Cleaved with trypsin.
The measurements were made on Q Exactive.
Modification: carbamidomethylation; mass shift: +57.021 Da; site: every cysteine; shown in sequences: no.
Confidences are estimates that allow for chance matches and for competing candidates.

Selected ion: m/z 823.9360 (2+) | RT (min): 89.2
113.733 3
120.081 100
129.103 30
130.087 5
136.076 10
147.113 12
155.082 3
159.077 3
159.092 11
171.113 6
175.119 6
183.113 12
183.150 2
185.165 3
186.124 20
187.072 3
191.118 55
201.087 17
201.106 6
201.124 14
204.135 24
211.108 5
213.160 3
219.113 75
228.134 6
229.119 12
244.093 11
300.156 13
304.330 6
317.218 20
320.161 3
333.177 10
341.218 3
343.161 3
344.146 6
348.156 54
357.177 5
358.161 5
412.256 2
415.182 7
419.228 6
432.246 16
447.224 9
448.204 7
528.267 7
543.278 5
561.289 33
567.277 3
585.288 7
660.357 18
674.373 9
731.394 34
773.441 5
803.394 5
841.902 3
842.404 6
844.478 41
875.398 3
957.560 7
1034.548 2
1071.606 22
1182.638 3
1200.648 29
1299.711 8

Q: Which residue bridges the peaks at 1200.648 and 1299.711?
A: The gap equals 99.063 and corresponds to valine (V), which has a residue mass of 99.068.

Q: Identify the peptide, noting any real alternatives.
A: FAEVENLLAVEDLGK - secure, 99%

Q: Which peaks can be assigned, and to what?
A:
mz,ion
120.081,immonium F
219.113,b2
191.118,a2
348.156,b3
844.478,y8
731.394,y7
561.289,y5
129.103,y1-H2O
1200.648,y11
204.135,y2
1071.606,y10
186.124,y2-H2O
317.218,y3
660.357,y6
201.087,internal-AE
432.246,y4
201.124,internal-EV-CO
300.156,internal-AEV
147.113,y1
229.119,internal-EV
244.093,internal-EN
447.224,b4
1299.711,y12
415.182,internal-AVED
957.560,y9
228.134,internal-NL
419.228,a4
344.146,internal-VED
171.113,internal-AV
803.394,b7
357.177,internal-ENL
211.108,internal-EV-H2O
543.278,y5-H2O
130.087,y1-NH3
358.161,internal-EVE
1182.638,y11-H2O
343.161,internal-VEN
320.161,a3
341.218,internal-NLL
412.256,internal-NLLA

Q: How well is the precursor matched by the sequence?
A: The m/z should be 823.9354 in theory, so the error is +0.7 ppm.

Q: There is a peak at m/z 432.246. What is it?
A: At m/z 432.246: y4, corresponding to the last 4 residues (DLGK), charge 1+.